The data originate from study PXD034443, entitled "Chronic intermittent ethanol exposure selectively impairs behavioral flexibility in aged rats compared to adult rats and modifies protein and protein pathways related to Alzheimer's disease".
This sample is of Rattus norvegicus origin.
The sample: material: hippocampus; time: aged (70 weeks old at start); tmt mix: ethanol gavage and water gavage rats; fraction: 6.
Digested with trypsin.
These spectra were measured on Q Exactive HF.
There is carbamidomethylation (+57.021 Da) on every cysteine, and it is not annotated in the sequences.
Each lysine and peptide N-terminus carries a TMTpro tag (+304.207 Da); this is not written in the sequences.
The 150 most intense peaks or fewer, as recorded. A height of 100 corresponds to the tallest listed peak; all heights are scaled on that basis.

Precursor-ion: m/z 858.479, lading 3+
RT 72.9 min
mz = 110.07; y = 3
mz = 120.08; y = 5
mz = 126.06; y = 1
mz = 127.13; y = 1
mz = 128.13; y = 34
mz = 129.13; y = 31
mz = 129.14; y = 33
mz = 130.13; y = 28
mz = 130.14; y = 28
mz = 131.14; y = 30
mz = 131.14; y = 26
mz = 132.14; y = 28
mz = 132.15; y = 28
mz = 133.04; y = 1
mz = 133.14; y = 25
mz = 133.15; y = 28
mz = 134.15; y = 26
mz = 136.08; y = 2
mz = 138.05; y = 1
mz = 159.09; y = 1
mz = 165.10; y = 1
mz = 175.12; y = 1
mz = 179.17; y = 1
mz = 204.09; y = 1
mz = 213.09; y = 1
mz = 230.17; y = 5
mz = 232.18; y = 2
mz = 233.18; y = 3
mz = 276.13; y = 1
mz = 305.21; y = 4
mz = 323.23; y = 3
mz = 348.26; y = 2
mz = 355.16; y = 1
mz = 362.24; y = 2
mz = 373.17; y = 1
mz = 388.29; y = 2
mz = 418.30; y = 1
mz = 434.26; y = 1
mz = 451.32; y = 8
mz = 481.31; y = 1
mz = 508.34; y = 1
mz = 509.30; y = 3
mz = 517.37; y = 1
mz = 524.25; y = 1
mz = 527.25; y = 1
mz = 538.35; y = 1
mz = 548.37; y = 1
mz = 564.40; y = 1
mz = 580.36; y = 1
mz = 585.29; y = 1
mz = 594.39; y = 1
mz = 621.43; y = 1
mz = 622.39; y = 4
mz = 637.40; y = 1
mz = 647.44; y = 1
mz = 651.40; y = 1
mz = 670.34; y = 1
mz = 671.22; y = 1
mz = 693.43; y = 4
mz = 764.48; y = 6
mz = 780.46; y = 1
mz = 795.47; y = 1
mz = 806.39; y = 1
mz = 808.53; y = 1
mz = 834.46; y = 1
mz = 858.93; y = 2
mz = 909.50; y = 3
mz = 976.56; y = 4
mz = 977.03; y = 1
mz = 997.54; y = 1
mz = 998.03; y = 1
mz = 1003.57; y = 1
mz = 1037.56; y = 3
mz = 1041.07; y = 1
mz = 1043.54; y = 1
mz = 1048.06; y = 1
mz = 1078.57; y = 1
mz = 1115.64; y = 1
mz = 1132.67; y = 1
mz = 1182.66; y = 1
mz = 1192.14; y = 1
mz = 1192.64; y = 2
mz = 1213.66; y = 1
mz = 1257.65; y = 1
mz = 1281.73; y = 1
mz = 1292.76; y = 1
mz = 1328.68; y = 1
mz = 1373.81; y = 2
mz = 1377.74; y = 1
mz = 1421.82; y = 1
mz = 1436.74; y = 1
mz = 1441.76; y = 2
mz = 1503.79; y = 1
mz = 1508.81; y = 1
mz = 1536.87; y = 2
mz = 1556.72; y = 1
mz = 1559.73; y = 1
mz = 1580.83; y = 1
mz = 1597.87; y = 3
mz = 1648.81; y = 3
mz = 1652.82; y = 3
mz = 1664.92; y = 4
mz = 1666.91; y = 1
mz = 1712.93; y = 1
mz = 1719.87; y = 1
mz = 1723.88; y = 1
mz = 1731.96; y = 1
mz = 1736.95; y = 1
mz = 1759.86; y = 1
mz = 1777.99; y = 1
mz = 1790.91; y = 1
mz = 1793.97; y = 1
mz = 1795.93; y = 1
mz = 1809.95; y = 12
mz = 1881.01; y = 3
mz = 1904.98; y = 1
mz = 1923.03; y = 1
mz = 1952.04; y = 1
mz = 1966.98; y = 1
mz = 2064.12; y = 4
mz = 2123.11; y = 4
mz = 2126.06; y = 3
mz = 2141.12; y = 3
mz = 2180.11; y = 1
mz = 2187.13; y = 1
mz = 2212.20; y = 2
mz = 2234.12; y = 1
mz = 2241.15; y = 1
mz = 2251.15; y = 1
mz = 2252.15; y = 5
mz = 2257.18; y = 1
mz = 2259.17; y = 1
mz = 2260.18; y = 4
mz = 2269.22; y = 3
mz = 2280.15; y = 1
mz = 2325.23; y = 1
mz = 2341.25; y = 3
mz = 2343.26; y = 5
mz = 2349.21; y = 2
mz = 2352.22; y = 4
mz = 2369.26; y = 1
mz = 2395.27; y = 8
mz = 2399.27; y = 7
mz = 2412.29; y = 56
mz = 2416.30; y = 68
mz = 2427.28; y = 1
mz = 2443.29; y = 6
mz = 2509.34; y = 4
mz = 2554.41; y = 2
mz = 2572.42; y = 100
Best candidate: GFLASEQYGALRPDLAEK, 99%
PTMs: only the fixed ones
Formula: C104[13C]14H187N25[15N]4O34
Calculated mass: 2572.4146 Da
Explained intensity: 54%
Protein match: 5', 3'-nucleotidase, cytosolic (Nt5c, D3ZWR1)
Organism: Rattus norvegicus
Neutral mass: 2572.415 Da
Order not shown by the fragments: P13-D14
Marked peaks:
imm F 120.08
tag reporter 127.13
tag reporter 128.13
tag reporter 129.13
tag reporter 129.14
tag reporter 130.13
tag reporter 130.14
tag reporter 131.14
tag reporter 131.14
tag reporter 132.14
tag reporter 132.15
tag reporter 133.14
tag reporter 133.15
tag reporter 134.15
imm Y 136.08
cleaved tag 305.21
b1+ 362.24
y1+ 451.32
a2+ 481.31
b2+ 509.30
y2+ 580.36
a3+ 594.39
b3+ 622.39
y3+ 651.40
b4+ 693.43
y4+ 764.48
b5+ 780.46
b6+ 909.50
y6+ 976.56
b16++ 997.54
b7+ 1037.56
y7-NH3+ 1115.64
y7+ 1132.67
b9+ 1257.65
b10+ 1328.68
y10+ 1373.81
b11+ 1441.76
y11+ 1536.87
b12-NH3+ 1580.83
b12+ 1597.87
y12+ 1664.92
y13+ 1793.97
b14+ 1809.95
y14+ 1881.01
b15+ 1923.03
y15+ 1952.04
b17+ 2123.11
y17+ 2212.20